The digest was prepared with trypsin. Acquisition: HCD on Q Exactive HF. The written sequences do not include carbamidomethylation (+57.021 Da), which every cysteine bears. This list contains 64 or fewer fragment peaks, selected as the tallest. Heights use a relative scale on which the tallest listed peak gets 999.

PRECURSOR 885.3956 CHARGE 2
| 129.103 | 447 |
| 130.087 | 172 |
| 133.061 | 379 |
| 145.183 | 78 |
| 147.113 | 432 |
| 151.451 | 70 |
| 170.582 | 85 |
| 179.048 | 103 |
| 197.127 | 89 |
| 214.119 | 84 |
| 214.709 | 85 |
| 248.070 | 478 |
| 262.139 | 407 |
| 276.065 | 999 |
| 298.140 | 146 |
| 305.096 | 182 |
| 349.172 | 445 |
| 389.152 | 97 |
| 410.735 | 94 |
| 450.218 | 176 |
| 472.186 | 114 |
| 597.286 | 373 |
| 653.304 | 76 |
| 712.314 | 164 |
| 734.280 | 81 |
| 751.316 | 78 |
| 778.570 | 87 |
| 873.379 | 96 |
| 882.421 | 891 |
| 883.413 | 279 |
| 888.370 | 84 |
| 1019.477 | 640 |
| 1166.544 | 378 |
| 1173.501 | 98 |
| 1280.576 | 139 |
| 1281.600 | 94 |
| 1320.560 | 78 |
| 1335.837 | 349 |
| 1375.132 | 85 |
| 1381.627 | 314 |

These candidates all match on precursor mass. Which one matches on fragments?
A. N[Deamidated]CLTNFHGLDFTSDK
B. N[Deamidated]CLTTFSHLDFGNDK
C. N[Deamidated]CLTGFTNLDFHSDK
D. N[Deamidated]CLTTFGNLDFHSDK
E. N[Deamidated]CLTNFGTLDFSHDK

Answer: A

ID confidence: confident, 99%
Peak assignments: y1-H2O+ at 129.103; y1-NH3+ at 130.087; y1+ at 147.113; a2+ at 248.070; y2+ at 262.139; b2+ at 276.065; y3+ at 349.172; b3+ at 389.152; y4+ at 450.218; b4-H2O+ at 472.186; y5+ at 597.286; y6+ at 712.314; b6-NH3+ at 734.280; b6+ at 751.316; y8+ at 882.421; b7+ at 888.370; y9+ at 1019.477; y10+ at 1166.544; b10+ at 1173.501; y11+ at 1280.576; b11+ at 1320.560; y12+ at 1381.627